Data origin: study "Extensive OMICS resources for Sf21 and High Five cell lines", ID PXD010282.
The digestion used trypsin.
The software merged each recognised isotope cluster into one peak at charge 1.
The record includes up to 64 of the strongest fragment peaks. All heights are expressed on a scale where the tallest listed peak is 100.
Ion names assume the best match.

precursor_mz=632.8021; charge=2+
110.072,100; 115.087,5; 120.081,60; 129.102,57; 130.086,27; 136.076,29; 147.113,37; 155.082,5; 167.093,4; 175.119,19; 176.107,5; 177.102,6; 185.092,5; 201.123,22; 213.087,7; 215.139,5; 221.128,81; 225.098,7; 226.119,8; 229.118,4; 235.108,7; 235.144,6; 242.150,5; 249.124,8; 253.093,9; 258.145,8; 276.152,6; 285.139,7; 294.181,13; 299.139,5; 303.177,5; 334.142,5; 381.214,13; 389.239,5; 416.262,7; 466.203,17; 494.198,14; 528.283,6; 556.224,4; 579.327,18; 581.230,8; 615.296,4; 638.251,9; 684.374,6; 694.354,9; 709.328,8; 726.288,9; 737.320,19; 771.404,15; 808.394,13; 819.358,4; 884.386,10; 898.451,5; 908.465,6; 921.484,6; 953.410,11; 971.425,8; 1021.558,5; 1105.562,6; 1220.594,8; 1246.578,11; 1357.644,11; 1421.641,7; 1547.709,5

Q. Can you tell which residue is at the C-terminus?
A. K, that is, lysine.

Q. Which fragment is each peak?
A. y1 +K 147.113, y2 +F 294.181, y3 +S 381.214, y4 +F 528.283, y6 +GV 684.374, y7 +S 771.404, y8 +H 908.465, b2 +[Gln->pyro-Glu]-QT 213.087, b5 +SGH 494.198, b6 +S 581.230, b7 +G 638.251, b8 +V 737.320, b9 +F 884.386, b10 +S 971.425, y1-H2O 129.102, y1-NH3 130.086, b10-H2O 953.410, a2 185.092, a5 466.203, a8 709.328, internal-HS 225.098, internal-FS 235.108, immonium H 110.072, immonium F 120.081

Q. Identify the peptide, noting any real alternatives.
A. [Gln->pyro-Glu]-QTSGHSGVFSFK, 99%